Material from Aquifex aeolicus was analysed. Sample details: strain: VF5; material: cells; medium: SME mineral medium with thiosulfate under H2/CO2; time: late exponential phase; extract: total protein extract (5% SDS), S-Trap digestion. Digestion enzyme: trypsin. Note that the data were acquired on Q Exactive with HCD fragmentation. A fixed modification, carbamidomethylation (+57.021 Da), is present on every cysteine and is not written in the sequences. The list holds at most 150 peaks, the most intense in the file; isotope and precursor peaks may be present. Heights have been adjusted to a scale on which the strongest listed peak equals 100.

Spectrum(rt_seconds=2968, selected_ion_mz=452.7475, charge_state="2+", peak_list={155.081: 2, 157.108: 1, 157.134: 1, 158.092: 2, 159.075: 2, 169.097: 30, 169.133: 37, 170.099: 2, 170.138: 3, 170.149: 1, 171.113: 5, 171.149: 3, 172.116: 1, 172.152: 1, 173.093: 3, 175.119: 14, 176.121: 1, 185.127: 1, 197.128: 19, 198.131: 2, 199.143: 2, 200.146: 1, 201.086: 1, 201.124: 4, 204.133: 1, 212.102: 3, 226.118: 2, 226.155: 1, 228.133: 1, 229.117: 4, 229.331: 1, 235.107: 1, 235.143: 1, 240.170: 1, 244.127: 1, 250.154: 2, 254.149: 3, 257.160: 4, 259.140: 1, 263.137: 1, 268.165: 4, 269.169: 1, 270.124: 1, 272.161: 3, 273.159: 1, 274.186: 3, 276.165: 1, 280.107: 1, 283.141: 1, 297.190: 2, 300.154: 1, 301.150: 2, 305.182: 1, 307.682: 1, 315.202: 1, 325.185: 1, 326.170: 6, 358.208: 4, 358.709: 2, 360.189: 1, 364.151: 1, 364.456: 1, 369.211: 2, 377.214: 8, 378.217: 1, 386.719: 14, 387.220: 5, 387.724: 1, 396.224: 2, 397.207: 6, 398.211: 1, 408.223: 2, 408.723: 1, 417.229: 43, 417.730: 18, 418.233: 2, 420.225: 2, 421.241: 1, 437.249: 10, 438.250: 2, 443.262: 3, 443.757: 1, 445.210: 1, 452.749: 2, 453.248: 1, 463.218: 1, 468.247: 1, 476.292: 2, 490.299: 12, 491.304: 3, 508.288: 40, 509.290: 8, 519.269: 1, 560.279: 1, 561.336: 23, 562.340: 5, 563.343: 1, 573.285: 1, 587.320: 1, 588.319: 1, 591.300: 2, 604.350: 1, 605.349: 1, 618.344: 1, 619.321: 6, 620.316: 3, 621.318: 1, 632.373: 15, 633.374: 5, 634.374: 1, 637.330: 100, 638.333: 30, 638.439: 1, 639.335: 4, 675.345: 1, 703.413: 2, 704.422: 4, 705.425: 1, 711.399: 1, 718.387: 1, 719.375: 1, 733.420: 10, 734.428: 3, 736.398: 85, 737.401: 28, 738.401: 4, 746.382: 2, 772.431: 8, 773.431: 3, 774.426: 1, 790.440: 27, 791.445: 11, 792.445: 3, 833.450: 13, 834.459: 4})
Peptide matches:
* APVEAYVR, probability 99%
Molecular formula: C41H65N11O12
Theoretical neutral mass: 903.4814 Da
Error: -1.1 ppm
Backbone bonds with an ion: 7 of 7
From protein: Ferredoxin oxidoreductase gamma subunit (forG2, O67231)
Residues: 47-54
Order not fixed by the main ion series: none
Assignments: y5 = 637.330, y6 = 736.398, y7++ = 417.229, y4 = 508.288, internal PV-CO = 169.133, b2 = 169.097, y5 13C = 638.333, y6 13C = 737.401, internal PV = 197.128, y7++ 13C = 417.730, y1 = 175.119, y7 = 833.450, y3 = 437.249, y4 13C = 509.290, internal PVE = 326.170, y5-H2O = 619.321, b4 = 397.207, y7 13C = 834.459, y6 13C2 = 738.401, y2-NH3 = 257.160, internal VE-CO = 201.124, b3 = 268.165, internal VE = 229.117, y5 13C2 = 639.335, internal PV-CO 13C = 170.138, internal EA-CO = 173.093, y2 = 274.186, b2 13C = 170.099, y3-NH3 = 420.225, y3 13C = 438.250, a4 = 369.211, y7++ 13C2 = 418.233, prec++ = 452.749, b3-H2O = 250.154, internal PV 13C = 198.131, y1-NH3 = 158.092, y7-H2O++ = 408.223, internal EAY = 364.151, internal VEA = 300.154, internal VEAY = 463.218, y6-H2O = 718.387, internal AY = 235.107, prec++ 13C = 453.248, y6-NH3 = 719.375, y7-H2O++ 13C = 408.723, internal EA = 201.086, a3 = 240.170, b5 = 468.247, internal YV-CO = 235.143, y6-NH3++ = 360.189, internal YV = 263.137, b4 13C = 398.211, y1-H2O = 157.108, y1 13C = 176.121, b3 13C = 269.169